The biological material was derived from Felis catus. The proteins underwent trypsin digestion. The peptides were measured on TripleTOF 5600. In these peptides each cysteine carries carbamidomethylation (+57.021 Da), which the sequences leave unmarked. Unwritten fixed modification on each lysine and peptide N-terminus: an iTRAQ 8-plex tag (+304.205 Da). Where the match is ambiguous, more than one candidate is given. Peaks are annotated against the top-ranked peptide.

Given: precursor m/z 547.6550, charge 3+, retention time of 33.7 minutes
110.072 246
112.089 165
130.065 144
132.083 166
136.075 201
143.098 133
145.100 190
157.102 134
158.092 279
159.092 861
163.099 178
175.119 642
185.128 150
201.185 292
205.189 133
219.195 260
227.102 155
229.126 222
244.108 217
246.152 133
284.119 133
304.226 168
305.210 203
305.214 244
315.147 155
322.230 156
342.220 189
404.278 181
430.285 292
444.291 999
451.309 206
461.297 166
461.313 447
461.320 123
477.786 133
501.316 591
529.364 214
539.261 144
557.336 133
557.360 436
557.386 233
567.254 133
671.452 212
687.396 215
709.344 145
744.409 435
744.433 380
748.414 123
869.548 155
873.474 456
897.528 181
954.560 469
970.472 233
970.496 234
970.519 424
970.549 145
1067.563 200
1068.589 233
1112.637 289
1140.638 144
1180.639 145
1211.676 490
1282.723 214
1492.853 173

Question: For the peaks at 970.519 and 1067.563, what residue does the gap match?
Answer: A residue mass of 97.053, that of proline (P), matches the observed gap of 97.044.

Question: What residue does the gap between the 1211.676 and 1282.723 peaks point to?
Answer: The gap comes to 71.047. The residue that fits is alanine (A), residue mass 71.037.

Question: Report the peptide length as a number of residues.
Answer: The peptide has 12 residues.

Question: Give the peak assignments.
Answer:
175.119: y1 +R
246.152: y2 +A
430.285: y4 +AL
501.316: y5 +A
687.396: y6 +W
744.409: y7 +G
873.474: y8 +E
970.519: y9 +P
1067.563: y10 +P
1180.639: y11 +I
461.313: b1 +R
671.452: b3 +IP
897.528: b5 +PE
954.560: b6 +G
477.786: b6(2+)
1140.638: b7 +W
1211.676: b8 +A
1282.723: b9 +A
158.092: y1-NH3
229.126: y2-NH3
557.360: b2-NH3
869.548: a5
185.128: AL internal
227.102: PE internal
244.108: GW internal
315.147: GWA internal
567.254: PPEGW internal
159.092: imm(W)
305.214: cleaved tag

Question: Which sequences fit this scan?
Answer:
#1 RIPPEGWAALAR | 0.99